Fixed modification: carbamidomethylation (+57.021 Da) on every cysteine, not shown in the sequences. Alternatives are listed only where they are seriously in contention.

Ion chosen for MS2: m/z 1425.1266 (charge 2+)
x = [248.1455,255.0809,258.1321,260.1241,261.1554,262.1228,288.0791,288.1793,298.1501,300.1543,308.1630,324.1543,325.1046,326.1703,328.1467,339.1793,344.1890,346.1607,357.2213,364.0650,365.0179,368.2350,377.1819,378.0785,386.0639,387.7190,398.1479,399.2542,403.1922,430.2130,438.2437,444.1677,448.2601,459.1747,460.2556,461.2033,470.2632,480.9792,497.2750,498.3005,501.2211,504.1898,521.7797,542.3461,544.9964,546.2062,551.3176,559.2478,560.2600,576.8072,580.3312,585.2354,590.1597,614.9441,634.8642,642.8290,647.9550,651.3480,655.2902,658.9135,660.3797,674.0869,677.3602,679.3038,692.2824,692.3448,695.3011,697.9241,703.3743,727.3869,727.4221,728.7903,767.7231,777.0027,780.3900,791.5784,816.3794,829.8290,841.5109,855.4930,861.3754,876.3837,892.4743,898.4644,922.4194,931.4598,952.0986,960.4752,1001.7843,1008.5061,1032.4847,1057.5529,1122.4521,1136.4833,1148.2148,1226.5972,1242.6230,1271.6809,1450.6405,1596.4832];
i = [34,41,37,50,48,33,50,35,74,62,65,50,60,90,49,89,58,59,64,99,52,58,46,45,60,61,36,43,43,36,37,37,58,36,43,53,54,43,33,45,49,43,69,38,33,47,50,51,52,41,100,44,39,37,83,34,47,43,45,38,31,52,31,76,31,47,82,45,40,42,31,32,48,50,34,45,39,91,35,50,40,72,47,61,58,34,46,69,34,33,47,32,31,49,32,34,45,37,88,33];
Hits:
* MDLTSFLNDDTFGSSWAEEDVDLNK | 90%
Modifications: none | Molecular formula: C123H181N29O47S | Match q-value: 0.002 | Protein match: Eukaryotic translation initiation factor 4B (TIF3, P34167) | Location: 11-35 | Measured neutral mass: 2848.239 Da | Residues the ladder does not order: M1-T4, S5-F6, L7-N8, D9-W16, A17-E19, D20-L23, N24-K25
Matched peaks:
- y2, 261.1554
- y6, 703.3743
- y9, 1032.4847
- b4, 461.2033
- b6, 695.3011
- b8, 922.4194

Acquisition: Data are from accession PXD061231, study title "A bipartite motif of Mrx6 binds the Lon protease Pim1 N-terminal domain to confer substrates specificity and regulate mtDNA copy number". Species sampled: Saccharomyces cerevisiae. The study asks how the Pet20-domain protein Mrx6, with Pet20 and Mam33, regulates mitochondrial DNA copy number in budding yeast through the Lon protease Pim1. Mitochondrial proteomes and immunoprecipitates from wild-type and mutant strains were analysed by LC-MS/MS to find proteins stabilised when the Mrx6-Pim1 interaction is lost. Sample conditions: material: mitochondria. The protein sample was treated with trypsin for digestion. Data acquired on impact II. Processing: isotope clusters collapsed and converted to charge 1; other peaks left as measured.